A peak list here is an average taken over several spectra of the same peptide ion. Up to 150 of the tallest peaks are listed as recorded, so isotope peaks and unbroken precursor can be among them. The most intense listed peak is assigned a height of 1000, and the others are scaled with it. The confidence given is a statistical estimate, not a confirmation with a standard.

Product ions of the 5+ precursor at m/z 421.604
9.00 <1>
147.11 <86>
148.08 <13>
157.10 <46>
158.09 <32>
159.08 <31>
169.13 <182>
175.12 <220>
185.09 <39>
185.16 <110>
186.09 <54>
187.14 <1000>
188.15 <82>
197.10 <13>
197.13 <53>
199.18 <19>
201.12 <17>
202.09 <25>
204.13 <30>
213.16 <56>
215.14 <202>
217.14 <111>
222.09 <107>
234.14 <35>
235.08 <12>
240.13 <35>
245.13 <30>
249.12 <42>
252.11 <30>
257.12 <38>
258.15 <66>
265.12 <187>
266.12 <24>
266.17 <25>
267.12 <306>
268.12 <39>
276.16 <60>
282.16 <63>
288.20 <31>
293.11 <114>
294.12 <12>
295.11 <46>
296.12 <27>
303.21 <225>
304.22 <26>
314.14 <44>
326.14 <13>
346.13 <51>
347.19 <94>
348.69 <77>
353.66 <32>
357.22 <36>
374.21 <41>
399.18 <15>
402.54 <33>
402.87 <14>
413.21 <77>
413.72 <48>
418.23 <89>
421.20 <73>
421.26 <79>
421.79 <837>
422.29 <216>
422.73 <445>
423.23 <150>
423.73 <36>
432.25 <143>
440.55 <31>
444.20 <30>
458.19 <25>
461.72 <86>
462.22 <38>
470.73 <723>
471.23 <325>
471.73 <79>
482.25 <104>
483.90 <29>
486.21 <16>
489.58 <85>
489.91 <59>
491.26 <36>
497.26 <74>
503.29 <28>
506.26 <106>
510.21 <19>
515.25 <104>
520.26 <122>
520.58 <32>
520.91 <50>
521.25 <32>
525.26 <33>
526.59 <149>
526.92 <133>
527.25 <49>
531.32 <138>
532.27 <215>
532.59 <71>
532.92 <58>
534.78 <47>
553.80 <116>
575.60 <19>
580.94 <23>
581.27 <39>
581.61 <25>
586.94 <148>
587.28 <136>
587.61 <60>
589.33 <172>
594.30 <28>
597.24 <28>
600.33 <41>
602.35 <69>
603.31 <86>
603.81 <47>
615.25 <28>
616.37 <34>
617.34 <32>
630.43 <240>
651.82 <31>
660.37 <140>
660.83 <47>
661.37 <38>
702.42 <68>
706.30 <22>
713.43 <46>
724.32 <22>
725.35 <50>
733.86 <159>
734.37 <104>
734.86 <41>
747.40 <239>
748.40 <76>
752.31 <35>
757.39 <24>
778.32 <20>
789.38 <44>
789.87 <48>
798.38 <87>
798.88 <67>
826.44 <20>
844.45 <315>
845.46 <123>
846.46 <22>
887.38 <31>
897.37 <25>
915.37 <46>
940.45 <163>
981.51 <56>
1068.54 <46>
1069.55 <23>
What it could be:
* TLMYEFNHSHPSEVEKR: 99%
Modifications: none
Molecular formula: C92H138N26O29S
Matched intensity: 47%
Cleavages seen: 15 of 16
Protein match: Galactoside O-acetyltransferase (lacA, P07464)
Taxon: Escherichia coli
Peak assignments:
| m/z | ion |
|---|---|
| 175.12 | y1 |
| 303.21 | y2 |
| 432.25 | y3 |
| 531.32 | y4 |
| 266.17 | y4 2+ |
| 660.37 | y5 |
| 747.40 | y6 |
| 374.21 | y6 2+ |
| 844.45 | y7 |
| 282.16 | y7 3+ |
| 981.51 | y8 |
| 491.26 | y8 2+ |
| 1068.54 | y9 |
| 534.78 | y9 2+ |
| 603.31 | y10 2+ |
| 402.54 | y10 3+ |
| 440.55 | y11 3+ |
| 733.86 | y12 2+ |
| 489.58 | y12 3+ |
| 798.38 | y13 2+ |
| 532.59 | y13 3+ |
| 586.94 | y14 3+ |
| 215.14 | b2 |
| 158.09 | y1-NH3 |
| 826.44 | y7-H2O |
| 413.72 | y7-H2O 2+ |
| 482.25 | y8-H2O 2+ |
| 594.30 | y10-H2O 2+ |
| 651.82 | y11-NH3 2+ |
| 725.35 | y12-NH3 2+ |
| 789.38 | y13-H2O 2+ |
| 789.87 | y13-NH3 2+ |
| 197.13 | b2-H2O |
| 187.14 | a2 |
| 157.10 | int PS-CO |
| 185.09 | int PS |
| 217.14 | int LM-CO |
| 240.13 | int EK-H2O |
| 245.13 | int LM |
| 252.11 | int NH |
| 258.15 | int EK |
| 265.12 | int YE-CO |
| 267.12 | int MY-CO |
| 293.11 | int YE |
| 295.11 | int MY |
| 296.12 | int PSE-H2O |
| 314.14 | int PSE |
| 357.22 | int VEK |
| 399.18 | int FNH |
| 486.21 | int FNHS |
| 188.15 | a2 13C |
| 266.12 | int YE-CO 13C |
| 268.12 | int MY-CO 13C |
| 294.12 | int YE 13C |
| 304.22 | y2 13C |
| 402.87 | y10 3+ 13C |
| 489.91 | y12 3+ 13C |
| 532.92 | y13 3+ 13C |
| 587.28 | y14 3+ 13C |
| 587.61 | y14 3+ 13C2 |
| 603.81 | y10 2+ 13C |
| 661.37 | y5 13C |
| 734.37 | y12 2+ 13C |
| 734.86 | y12 2+ 13C2 |
| 748.40 | y6 13C |
| 798.88 | y13 2+ 13C |
| 845.46 | y7 13C |
| 846.46 | y7 13C2 |
| 1069.55 | y9 13C |

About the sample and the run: Sample organism: Escherichia coli. Spectra were acquired by HCD fragmentation.